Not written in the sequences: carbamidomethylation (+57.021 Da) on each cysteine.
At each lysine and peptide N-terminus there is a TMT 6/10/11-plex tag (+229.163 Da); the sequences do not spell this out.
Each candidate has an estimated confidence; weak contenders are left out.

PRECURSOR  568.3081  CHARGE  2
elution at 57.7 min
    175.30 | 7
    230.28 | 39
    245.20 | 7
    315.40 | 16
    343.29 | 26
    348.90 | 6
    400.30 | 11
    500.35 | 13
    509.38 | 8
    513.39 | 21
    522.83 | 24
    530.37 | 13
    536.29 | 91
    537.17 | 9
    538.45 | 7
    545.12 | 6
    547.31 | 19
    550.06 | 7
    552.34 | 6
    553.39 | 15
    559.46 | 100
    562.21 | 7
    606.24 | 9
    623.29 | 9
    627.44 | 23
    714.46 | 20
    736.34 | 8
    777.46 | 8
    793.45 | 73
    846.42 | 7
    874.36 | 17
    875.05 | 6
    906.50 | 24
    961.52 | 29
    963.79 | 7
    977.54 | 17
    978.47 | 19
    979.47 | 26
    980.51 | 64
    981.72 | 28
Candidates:
- LGLNSCSR | 99%
Modified residues: only the fixed ones; Chemical formula: C43[13C]4H83N14[15N]O15S; Theoretical neutral mass: 1134.6018 Da; Precursor mass error: -0.2 ppm; Bond coverage: 7 of 7; Source protein: Formimidoyltransferase-cyclodeaminase (PAPYR_10839, A0ABQ8U6W1); Position in protein: 307-314; Taxon: Paratrimastix pyriformis; Precursor neutral mass: 1134.602 Da
Peaks accounted for:
    175.30 | 7 (y(1))
    230.28 | 39 (?)
    245.20 | 7 (y(2)-NH3)
    315.40 | 16 (a(1))
    343.29 | 26 (b(1))
    348.90 | 6 (?)
    400.30 | 11 (b(2))
    500.35 | 13 (?)
    509.38 | 8 (y(4))
    513.39 | 21 (b(3))
    522.83 | 24 (?)
    530.37 | 13 (?)
    536.29 | 91 (?)
    537.17 | 9 (?)
    538.45 | 7 (?)
    545.12 | 6 (?)
    547.31 | 19 (?)
    550.06 | 7 (?)
    552.34 | 6 (?)
    553.39 | 15 (?)
    559.46 | 100 (parent-H2O^2)
    562.21 | 7 (?)
    606.24 | 9 (y(5)-NH3)
    623.29 | 9 (y(5))
    627.44 | 23 (b(4))
    714.46 | 20 (b(5))
    736.34 | 8 (y(6))
    777.46 | 8 (?)
    793.45 | 73 (y(7))
    846.42 | 7 (a(6))
    874.36 | 17 (b(6))
    875.05 | 6 (?)
    906.50 | 24 (?)
    961.52 | 29 (b(7))
    963.79 | 7 (?)
    977.54 | 17 (?)
    978.47 | 19 (?)
    979.47 | 26 (?)
    980.51 | 64 (?)
    981.72 | 28 (?)

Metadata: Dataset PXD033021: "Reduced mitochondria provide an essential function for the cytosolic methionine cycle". The sample is from Paratrimastix pyriformis. Recorded for this sample: material: cells; tmt channels: differential centrifugation subcellular fractions (LOPIT). Proteins were proteolysed with trypsin. Measured on Orbitrap Fusion (CID). Fragments were measured at unit resolution, so match them within 0.5 m/z.